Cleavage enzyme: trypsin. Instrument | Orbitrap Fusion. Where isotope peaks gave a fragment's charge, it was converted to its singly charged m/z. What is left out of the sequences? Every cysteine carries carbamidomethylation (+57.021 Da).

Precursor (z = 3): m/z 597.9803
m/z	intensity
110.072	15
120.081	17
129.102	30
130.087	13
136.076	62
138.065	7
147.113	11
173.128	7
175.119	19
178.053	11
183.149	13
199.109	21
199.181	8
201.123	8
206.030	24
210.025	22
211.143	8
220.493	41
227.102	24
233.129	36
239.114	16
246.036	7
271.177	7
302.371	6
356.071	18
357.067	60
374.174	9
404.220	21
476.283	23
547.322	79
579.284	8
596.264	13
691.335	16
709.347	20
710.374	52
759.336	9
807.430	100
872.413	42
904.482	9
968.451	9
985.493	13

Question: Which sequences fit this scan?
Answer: LDEHTLYLPYATSLR (high, 99%)

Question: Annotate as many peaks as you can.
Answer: y7 (807.430), y5 (547.322), imm(Y) (136.076), y6 (710.374), b7 (872.413), y4 (476.283), y7++ (404.220), b6 (709.347), y1 (175.119), int. HT (239.114), b6-H2O (691.335), imm(H) (110.072), b8 (985.493), int. LP-CO (183.149), b5 (596.264), a2 (201.123), int. LP (211.143), y2-NH3 (271.177)

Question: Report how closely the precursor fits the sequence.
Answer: The computed m/z is 597.9807; the error is therefore -0.7 ppm.

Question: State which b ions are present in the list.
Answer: b5, b6, b7 and b8.